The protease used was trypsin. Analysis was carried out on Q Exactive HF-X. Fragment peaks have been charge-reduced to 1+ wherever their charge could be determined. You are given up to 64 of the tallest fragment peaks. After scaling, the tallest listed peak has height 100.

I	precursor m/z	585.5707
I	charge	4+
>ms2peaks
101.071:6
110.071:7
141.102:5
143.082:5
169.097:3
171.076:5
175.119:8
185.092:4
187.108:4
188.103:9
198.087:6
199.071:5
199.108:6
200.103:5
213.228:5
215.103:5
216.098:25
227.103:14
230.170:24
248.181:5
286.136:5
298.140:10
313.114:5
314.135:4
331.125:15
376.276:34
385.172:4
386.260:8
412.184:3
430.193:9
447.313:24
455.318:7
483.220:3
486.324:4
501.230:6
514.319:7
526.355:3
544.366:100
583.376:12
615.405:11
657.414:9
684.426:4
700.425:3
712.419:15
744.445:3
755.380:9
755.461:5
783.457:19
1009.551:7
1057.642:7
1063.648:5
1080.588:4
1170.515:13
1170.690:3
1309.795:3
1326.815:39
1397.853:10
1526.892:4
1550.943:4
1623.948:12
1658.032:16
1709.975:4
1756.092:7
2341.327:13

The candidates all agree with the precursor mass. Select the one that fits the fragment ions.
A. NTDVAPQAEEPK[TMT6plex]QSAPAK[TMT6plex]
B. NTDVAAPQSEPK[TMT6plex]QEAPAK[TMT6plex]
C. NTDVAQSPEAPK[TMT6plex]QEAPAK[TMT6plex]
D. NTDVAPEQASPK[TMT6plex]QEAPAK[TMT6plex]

It is C, NTDVAQSPEAPK[TMT6plex]QEAPAK[TMT6plex].

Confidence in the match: near certain, 99%
Ions assigned: 544.366 (y3), 1326.815 (y8), 376.276 (y1), 216.098 (b2), 447.313 (y2), 230.170 (cleaved tag), 783.457 (int PK[TMT6plex]QEA), 712.419 (int PK[TMT6plex]QE), 331.125 (b3), 227.103 (int PE), 583.376 (int PK[TMT6plex]Q), 1623.948 (y11), 615.405 (y4), 1397.853 (y9), 298.140 (int PEA), 188.103 (a2), 430.193 (b4), 455.318 (int PK[TMT6plex]), 501.230 (b5), 101.071 (immonium Q), 199.108 (int PE-28), 198.087 (b2-18), 199.071 (b2-17), 200.103 (int AQ), 141.102 (int AP-28), 313.114 (b3-18), 215.103 (int DV), 187.108 (int DV-28), 185.092 (int SP), 314.135 (int SPE), 486.324 (int K[TMT6plex]Q), 1526.892 (y10), 385.172 (int SPEA), 412.184 (b4-18), 1309.795 (y8-17), 744.445 (y5), 526.355 (y3-18), 169.097 (int AP), 483.220 (b5-18)